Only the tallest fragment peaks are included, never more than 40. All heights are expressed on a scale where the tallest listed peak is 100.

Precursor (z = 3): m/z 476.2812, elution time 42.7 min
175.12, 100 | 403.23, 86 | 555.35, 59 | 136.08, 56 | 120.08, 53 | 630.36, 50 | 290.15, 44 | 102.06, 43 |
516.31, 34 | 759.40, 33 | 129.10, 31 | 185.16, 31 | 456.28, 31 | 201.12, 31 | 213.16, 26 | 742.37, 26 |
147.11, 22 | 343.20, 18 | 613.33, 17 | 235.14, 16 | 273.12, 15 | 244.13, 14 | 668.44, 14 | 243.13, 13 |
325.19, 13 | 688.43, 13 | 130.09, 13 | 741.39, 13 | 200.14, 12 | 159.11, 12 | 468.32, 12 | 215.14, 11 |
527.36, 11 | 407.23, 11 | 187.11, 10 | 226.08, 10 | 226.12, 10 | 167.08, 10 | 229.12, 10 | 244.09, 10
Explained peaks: {"E immonium": 102.06, "y1": 175.12, "int. VL-CO": 185.16, "int. ID-CO": 201.12, "int. VL": 213.16, "int. IE-CO": 215.14, "int. EN-H2O": 226.08, "b2-H2O": 226.12, "int. ID": 229.12, "int. IE": 243.13, "int. EN": 244.09, "b2": 244.13, "y2-NH3": 273.12, "y2": 290.15, "b3-H2O": 325.19, "b3": 343.20, "y3": 403.23, "b4": 456.28, "y4": 516.31, "b5": 555.35, "y5-NH3": 613.33, "y5": 630.36, "b6": 668.44, "y6-H2O": 741.39, "y6-NH3": 742.37, "y6": 759.40}
Putative peptide: DKVLVIENLIDR - 99%
Elemental formula: C63H111N17O20
Calculated monoisotopic mass: 1425.8191 Da
Explained intensity: 73%
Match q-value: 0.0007
Protein: Phosphoglycerate kinase (PCOR1329_LOCUS20722, A0ABN9RH77)
Protein positions: 223-234

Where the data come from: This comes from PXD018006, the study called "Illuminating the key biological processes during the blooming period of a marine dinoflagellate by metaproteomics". Origin (species): Prorocentrum donghaiense. Sample details: material: cells (field phytoplankton); setting: coastal sea, dinoflagellate bloom area; extract: tryptic peptides, high-pH reversed-phase fraction. The peptides result from digestion with trypsin. The measurements used Q Exactive HF as the mass spectrometer and HCD for fragmentation.